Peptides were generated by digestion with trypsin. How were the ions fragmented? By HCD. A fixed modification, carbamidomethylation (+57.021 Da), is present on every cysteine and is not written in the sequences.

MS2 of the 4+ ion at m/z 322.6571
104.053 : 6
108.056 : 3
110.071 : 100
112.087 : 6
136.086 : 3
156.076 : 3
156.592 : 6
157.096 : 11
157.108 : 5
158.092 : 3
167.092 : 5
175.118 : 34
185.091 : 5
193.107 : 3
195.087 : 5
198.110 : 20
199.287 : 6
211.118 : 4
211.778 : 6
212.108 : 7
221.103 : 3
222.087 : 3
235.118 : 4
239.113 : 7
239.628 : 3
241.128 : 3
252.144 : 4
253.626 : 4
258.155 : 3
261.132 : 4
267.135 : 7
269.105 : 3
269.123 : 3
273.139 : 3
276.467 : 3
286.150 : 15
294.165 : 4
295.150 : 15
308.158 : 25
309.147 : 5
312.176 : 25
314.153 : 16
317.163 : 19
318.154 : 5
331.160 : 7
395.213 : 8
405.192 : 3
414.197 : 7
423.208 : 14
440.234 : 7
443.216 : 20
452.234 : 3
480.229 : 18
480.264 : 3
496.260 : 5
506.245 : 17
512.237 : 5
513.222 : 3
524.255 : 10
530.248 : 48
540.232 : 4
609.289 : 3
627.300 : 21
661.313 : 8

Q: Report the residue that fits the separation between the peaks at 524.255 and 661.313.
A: The gap equals 137.058 and corresponds to histidine (H), which has a residue mass of 137.059.

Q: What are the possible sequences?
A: REHTHPSMHR - 99%

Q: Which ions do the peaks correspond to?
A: 104.053 -> imm(M) | 110.071 -> imm(H) | 112.087 -> imm(R-NH3) | 156.592 -> y2²⁺ | 157.096 -> int. PS-CO | 157.108 -> y1-H2O | 158.092 -> y1-NH3 | 175.118 -> y1 | 185.091 -> int. PS | 211.118 -> int. HT-CO | 212.108 -> b3²⁺ | 221.103 -> int. HT-H2O | 235.118 -> int. HP | 239.113 -> int. HT | 253.626 -> b4-H2O²⁺ | 258.155 -> a2 | 269.105 -> int. MH | 269.123 -> b2-NH3 | 286.150 -> b2 | 294.165 -> y2-H2O | 295.150 -> y2-NH3 | 312.176 -> y2 | 314.153 -> y5²⁺ | 318.154 -> p-H2O⁴⁺ | 331.160 -> b5²⁺ | 395.213 -> a3 | 414.197 -> b7-H2O²⁺ | 423.208 -> b3 | 443.216 -> y3 | 496.260 -> a4 | 506.245 -> b4-H2O | 512.237 -> y4-H2O | 513.222 -> y4-NH3 | 524.255 -> b4 | 530.248 -> y4 | 609.289 -> y5-H2O | 627.300 -> y5 | 661.313 -> b5

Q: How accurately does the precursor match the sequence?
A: Theoretical m/z 322.6585; mass error -4.5 ppm.

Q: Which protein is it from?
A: Son of sevenless homolog 1 (SOS1, Q07889), residues 1312 to 1321.